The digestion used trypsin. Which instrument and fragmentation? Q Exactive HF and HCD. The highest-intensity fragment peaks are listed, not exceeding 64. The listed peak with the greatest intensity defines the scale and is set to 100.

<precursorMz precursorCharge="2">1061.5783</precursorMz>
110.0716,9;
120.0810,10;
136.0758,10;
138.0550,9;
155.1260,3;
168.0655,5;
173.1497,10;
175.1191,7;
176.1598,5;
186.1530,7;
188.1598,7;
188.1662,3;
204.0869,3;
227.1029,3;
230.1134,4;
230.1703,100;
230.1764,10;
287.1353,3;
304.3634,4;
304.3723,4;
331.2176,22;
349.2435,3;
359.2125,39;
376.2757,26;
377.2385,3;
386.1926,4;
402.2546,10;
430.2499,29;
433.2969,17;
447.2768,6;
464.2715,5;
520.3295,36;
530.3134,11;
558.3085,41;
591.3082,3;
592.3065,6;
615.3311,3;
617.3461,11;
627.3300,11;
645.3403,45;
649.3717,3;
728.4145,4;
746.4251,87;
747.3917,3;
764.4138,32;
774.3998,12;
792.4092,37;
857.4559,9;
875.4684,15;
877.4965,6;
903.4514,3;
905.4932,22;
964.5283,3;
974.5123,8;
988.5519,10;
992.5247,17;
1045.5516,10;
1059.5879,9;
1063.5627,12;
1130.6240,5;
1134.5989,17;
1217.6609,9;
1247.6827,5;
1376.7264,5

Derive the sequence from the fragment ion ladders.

Charge 2+ and m/z 1061.5783 put the neutral mass of the precursor at 2121.142 Da.

y ions, from the C-terminus, starting at water plus a proton (19.018):
y1 376.2757: +357.2579 = K(+229.16)
y2 433.2969: +57.0212 = G
y3 520.3295: +87.0326 = S
y4 649.3717: +129.0422 = E
y5 746.4251: +97.0534 = P
y6 875.4684: +129.0433 = E
y7 988.5519: +113.0835 = L/I
y8 1059.5879: +71.0360 = A
y9 1130.6240: +71.0361 = A
y10 1217.6609: +87.0369 = S
Step from the last y ion to MH+: 904.49 = an unresolved gap

Reading from the N-terminal end, the b series starts at a proton (1.007):
b1 359.2125: +358.2052 = E with the terminal +229.16
b2 430.2499: +71.0374 = A
b3 558.3085: +128.0586 = Q
b4 645.3403: +87.0318 = S
b5 792.4092: +147.0689 = F
b6 905.4932: +113.0840 = L/I
b7 992.5247: +87.0315 = S
b8 1063.5627: +71.0380 = A
b9 1134.5989: +71.0362 = A
b10 1247.6827: +113.0838 = L/I
b11 1376.7264: +129.0437 = E

Peptide: (+229.16)-EAQSFISAAIEPESGK(+229.16) | calculated mass: 2121.136 Da. The masses do not tell L from I, so that choice is not read from the ladders.

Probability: 99%
Identified fragments:
120.0810 → F immonium
227.1029 → EP internal
230.1134 → SAA internal
230.1703 → whole tag
287.1353 → AQS internal
331.2176 → a1
359.2125 → b1
376.2757 → y1
402.2546 → a2
430.2499 → b2
433.2969 → y2
520.3295 → y3
530.3134 → a3
558.3085 → b3
617.3461 → a4
627.3300 → b4-H2O
645.3403 → b4
649.3717 → y4
728.4145 → y5-H2O
746.4251 → y5
764.4138 → a5
774.3998 → b5-H2O
792.4092 → b5
857.4559 → y6-H2O
875.4684 → y6
877.4965 → a6
905.4932 → b6
964.5283 → a7
974.5123 → b7-H2O
988.5519 → y7
992.5247 → b7
1045.5516 → b8-H2O
1059.5879 → y8
1063.5627 → b8
1130.6240 → y9
1134.5989 → b9
1217.6609 → y10
1247.6827 → b10
1376.7264 → b11